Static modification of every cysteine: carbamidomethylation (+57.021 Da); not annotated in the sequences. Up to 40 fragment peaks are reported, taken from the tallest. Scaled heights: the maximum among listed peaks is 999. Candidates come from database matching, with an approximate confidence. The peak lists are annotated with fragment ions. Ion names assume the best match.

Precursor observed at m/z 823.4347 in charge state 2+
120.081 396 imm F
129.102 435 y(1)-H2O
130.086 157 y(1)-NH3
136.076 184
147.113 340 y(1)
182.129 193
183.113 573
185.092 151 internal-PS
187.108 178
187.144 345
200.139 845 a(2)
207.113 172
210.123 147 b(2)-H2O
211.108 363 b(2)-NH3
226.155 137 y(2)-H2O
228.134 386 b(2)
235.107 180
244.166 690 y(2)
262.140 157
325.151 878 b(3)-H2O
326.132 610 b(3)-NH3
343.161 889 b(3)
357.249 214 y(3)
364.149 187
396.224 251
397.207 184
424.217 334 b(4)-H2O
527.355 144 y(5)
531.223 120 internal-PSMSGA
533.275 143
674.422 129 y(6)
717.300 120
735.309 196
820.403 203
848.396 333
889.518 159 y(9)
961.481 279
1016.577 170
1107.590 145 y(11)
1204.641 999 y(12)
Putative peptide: QVDVPSMSGAFGILPK, probability 99%
Mods: none; Elemental formula: C74H120N18O22S; Theoretical neutral mass: 1644.8545 Da; Protein: F-ATPase delta subunit (LOC118265206, A0A2H1VA11); Position in protein: 49-64; Precursor neutral mass: 1644.855 Da; Residues whose order the peaks leave open: Q1-V2, S6-M7, S8-A10, G12-I13

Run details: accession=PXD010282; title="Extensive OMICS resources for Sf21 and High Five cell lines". Species listed for the study: Spodoptera frugiperda and Trichoplusia ni. The sample: strain: Sf21; material: cells; extract: tryptic peptides, high pH reversed-phase prefractionated; method: MaxQuant Andromeda peak list, HCD FTMS. The digesting enzyme was trypsin. These are deconvoluted peaks, so an ion of higher charge, the precursor included, can appear at its 1+ m/z.